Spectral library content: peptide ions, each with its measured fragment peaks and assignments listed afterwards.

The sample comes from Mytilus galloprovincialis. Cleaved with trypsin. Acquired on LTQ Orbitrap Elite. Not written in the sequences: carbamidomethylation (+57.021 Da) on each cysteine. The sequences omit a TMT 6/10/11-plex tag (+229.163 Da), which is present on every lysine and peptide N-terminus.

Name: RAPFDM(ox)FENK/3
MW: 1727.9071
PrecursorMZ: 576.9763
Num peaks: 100
101.071 18
102.055 23 E immonium
110.071 233
120.081 190 F immonium
132.081 16
132.142 19
133.043 34
136.076 32
173.149 27
175.119 53
175.156 23
188.159 27
198.123 12
198.830 12
216.113 61
218.150 15
230.170 452 intact tag
246.126 21
248.180 44
251.248 999
257.255 700
259.262 72
261.268 813
301.206 14
313.257 18
317.201 40
326.379 12
330.269 31
331.450 14
332.942 12
347.314 16
348.783 12
360.154 13
360.639 13
363.318 13
367.031 16
369.244 21
376.275 192 y1
385.996 13
386.270 25 b1
408.732 18 b5(2+)
422.850 16
424.594 13
430.037 13
430.250 16
436.277 53
437.290 29
440.280 77 b2-NH3
447.308 39
448.274 29
455.052 16
464.270 112
482.310 57
490.318 119 y2
503.315 16
507.732 14
511.408 15
513.072 18
534.266 16
544.326 30
546.377 45
558.307 59
560.396 17
571.298 36 prec-NH3(3+)
573.393 15
601.347 22 y3-H2O
619.362 102 y3
633.414 152
656.409 63
658.324 21
659.411 15
671.393 56
672.386 15
689.433 27
698.676 16
740.472 21
756.690 17
766.420 55
771.847 18
780.367 19
782.387 21
784.467 61
799.428 105 b5-NH3
803.460 17
816.455 81 b5
849.454 53
855.498 32
861.854 17
863.938 16
882.448 45
906.521 20
916.941 18
938.538 25
968.811 18
1038.483 20
1148.592 21
1208.595 24
1318.167 21
1337.660 27
1350.786 28
ID confidence: 0.99

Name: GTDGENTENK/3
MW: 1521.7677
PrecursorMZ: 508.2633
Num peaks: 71
101.068 79
102.055 281 E immonium
106.339 81
108.469 88
110.071 282
113.739 74
116.070 172
120.081 103
131.685 78
134.265 96
136.076 361
141.102 112
143.117 105
155.993 91
159.077 114
161.091 115
171.092 90
174.457 85
175.119 273
180.128 96 y1-NH3(2+)
182.405 86
204.134 133
205.097 197
215.088 80
219.913 91
230.170 839 intact tag
248.005 128
248.181 167
249.691 108
250.119 236
251.102 91
253.241 833
257.255 811
259.274 915
260.963 87
261.269 999
292.183 96
305.936 93
307.084 119
317.306 102
375.315 100
376.275 632 y1
407.918 108
412.331 100
418.390 127
429.092 139
450.337 130
490.319 226 y2
503.266 199 b3
504.802 113
524.408 125
560.288 292 b4
576.315 153
607.512 123
614.636 123
619.361 207 y3
644.800 131
661.337 187 a5
683.888 128
689.329 391 b5
787.108 140
803.376 218 b6
856.466 220
1020.479 157
1050.922 165
1053.737 165
1127.616 154
1233.709 178
1326.290 175
1329.671 194
1453.591 199
ID confidence: 0.99

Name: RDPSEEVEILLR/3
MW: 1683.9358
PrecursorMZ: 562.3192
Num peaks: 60
102.054 212 E immonium
103.741 142
119.620 137
125.751 137
132.822 122
133.799 140
134.349 155
135.549 163
172.873 140
175.119 502 y1
195.492 140
228.824 145
230.170 212 intact tag
240.758 160
243.134 208
249.330 154
253.241 286
257.254 311
261.268 309
268.405 143
271.176 197 y2-NH3
272.647 152
283.058 182
337.511 179
380.174 164
401.288 247 y3
409.924 197
420.758 161
484.272 495 b2-NH3
501.297 175 b2
514.370 381 y4
549.994 205
555.797 191
557.229 198
559.697 249
592.558 210
643.414 307 y5
740.717 255
742.480 270 y6
769.145 229
777.837 211
797.400 255 b5-NH3
859.998 223
913.793 222
933.193 229
941.916 232
943.475 263 b6
959.692 288
968.737 252
970.256 238
1013.288 242
1102.647 247
1131.185 235
1171.566 541 b8
1184.645 999 y10
1308.332 262
1338.944 379
1427.942 290
1505.321 325
1516.420 305
ID confidence: 0.99